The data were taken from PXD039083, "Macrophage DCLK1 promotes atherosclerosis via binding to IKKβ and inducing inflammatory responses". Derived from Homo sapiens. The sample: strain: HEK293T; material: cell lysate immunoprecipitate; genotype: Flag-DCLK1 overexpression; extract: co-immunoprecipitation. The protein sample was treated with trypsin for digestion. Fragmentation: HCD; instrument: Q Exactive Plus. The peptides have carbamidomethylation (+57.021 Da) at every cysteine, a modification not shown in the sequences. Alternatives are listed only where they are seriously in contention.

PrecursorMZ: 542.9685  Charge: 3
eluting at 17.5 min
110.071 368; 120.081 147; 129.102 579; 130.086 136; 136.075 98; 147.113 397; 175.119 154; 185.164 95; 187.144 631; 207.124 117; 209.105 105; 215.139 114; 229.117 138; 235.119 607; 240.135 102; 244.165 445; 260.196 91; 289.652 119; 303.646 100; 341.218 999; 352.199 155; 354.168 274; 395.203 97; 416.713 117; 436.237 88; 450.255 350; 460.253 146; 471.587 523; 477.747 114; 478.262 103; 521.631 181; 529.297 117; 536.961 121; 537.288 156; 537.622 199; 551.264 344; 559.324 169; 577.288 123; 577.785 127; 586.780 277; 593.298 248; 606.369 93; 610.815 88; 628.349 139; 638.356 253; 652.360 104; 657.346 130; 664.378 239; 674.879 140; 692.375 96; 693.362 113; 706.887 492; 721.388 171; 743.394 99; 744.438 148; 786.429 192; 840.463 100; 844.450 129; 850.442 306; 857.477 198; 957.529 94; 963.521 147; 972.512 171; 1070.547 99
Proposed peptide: TLHAQIIEKDAM[Oxidation]IK
Assignment confidence: 99%
Mods: oxidation on M12 | Calculated monoisotopic mass: 1625.8811 Da | Error: +1.6 ppm | Cleavages seen: 9 of 13 | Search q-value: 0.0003 | Protein match: Angiomotin (AMOT, Q4VCS5) | Location: 750-763 | Taxon: Homo sapiens | Neutral mass: 1625.884 Da
Marked peaks: 147.113 (y1), 260.196 (y2), 478.262 (y4), 593.298 (y5), 721.388 (y6), 850.442 (y7), 963.521 (y8), 638.356 (y11++), 706.887 (y12++), 215.139 (b2), 352.199 (b3), 664.378 (b6), 129.102 (y1-H2O), 130.086 (y1-NH3), 529.297 (y5-CH4SO), 416.713 (y7-H2O++), 674.879 (y12-CH4SO++), 187.144 (a2), 536.961 (parent-H2O+++), 537.288 (parent-NH3+++), 110.071 (imm H), 537.622 (parent-NH3+++ isotope)